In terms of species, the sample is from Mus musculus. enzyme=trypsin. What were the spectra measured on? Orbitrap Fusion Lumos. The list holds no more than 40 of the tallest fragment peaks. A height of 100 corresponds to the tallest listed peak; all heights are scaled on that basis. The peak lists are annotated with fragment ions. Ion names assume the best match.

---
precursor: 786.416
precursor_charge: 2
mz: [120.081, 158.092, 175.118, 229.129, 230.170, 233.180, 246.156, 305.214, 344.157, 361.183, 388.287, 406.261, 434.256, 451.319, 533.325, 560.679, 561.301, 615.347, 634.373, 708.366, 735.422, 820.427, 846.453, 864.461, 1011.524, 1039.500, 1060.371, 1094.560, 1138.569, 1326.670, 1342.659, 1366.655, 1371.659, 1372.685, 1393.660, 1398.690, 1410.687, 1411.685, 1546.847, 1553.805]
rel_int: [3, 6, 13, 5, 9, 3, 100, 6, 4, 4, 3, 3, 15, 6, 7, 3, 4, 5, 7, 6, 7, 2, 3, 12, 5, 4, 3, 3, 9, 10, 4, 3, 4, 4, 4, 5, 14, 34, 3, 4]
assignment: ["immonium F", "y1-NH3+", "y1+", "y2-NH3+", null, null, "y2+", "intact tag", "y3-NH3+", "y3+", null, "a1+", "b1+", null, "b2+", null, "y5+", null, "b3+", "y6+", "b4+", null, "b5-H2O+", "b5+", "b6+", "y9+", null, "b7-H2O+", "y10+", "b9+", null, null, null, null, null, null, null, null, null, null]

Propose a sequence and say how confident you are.
#1 (tmtpro)-EVTTEFTVDAR 99%

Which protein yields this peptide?
Filamin-C (Flnc, Q8VHX6), residues 1269 to 1279.

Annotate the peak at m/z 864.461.
Assignment for m/z 864.461: b5+, i.e. the first 5 residues (EVTTE), charge 1+.

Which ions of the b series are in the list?
b1, b2, b3, b4, b5, b6 and b9.